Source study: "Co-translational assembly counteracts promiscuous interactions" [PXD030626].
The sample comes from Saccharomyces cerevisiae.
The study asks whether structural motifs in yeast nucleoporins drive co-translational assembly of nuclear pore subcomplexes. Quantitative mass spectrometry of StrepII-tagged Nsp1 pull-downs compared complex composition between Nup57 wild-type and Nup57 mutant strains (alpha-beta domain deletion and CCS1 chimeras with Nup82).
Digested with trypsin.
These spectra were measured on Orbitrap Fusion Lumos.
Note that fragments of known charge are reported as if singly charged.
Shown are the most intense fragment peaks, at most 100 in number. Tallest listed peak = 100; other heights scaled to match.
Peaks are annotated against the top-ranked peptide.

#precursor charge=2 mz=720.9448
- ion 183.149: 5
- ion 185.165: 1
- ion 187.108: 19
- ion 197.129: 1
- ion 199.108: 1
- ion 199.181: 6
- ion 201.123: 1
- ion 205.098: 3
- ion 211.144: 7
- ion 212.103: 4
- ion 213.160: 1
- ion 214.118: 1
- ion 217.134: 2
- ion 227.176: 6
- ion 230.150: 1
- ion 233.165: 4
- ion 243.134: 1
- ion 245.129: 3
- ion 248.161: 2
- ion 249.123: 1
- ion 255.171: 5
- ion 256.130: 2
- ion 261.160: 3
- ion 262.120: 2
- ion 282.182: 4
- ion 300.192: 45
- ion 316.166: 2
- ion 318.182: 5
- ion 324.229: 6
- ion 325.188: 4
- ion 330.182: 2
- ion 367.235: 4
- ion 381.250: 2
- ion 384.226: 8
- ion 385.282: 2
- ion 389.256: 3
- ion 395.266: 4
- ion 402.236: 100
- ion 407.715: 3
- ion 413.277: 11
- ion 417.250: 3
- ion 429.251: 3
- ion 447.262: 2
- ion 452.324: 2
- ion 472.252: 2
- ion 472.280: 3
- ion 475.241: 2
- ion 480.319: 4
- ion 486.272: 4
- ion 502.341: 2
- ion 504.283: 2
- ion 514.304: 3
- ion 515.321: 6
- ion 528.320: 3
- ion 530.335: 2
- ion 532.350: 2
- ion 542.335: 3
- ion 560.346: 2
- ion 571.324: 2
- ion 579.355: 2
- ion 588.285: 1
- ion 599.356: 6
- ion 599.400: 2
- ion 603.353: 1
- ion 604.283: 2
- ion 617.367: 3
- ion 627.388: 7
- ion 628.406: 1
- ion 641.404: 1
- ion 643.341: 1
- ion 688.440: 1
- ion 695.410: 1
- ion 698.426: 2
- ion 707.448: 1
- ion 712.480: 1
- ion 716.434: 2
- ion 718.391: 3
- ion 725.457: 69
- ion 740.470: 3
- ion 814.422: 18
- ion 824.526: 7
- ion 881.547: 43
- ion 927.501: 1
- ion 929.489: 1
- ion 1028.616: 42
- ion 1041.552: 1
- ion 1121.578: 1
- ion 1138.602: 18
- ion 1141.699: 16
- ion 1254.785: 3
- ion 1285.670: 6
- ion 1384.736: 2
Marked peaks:
m/z 183.15: int(PL-CO)
m/z 185.17: int(VI-CO)
m/z 187.11: b2
m/z 197.13: int(VP)
m/z 199.18: int(IL-CO)
m/z 205.10: int(FG)
m/z 211.14: int(PL)
m/z 213.16: int(VI)
m/z 227.18: int(IL)
m/z 230.15: y2-H2O
m/z 233.17: int(LF-CO)
m/z 248.16: y2
m/z 256.13: int(PGT)
m/z 261.16: int(LF)
m/z 282.18: b3-H2O
m/z 300.19: b3
m/z 318.18: int(LFG)
m/z 324.23: int(PLI)
m/z 367.24: int(GVPL)
m/z 381.25: int(LIPG)
m/z 384.23: y4-H2O
m/z 385.28: a4
m/z 395.27: b4-H2O
m/z 402.24: y4
m/z 413.28: b4
m/z 417.25: int(LFGV)
m/z 515.32: y5
m/z 532.35: a5
m/z 542.34: b5-H2O
m/z 560.35: b5
m/z 579.36: int(PLIPGT)
m/z 599.36: b6-H2O
m/z 617.37: b6
m/z 628.41: y6
m/z 688.44: a7
m/z 698.43: b7-H2O
m/z 707.45: y7-H2O
m/z 716.43: b7
m/z 725.46: y7
m/z 824.53: y8
m/z 881.55: y9
m/z 1028.62: y10
m/z 1141.70: y11
m/z 1254.79: y12
Call: SVILFGVPLIPGTK
Probability: 99%
Monoisotopic mass: 1439.8752 Da
Bonds covered: 10 of 13
Protein: Delta-aminolevulinic acid dehydratase (HEM2, P05373)
Protein positions: 85-98
Neutral mass: 1439.875 Da
Order not shown by the fragments: S1-V2, P11-G12, T13-K14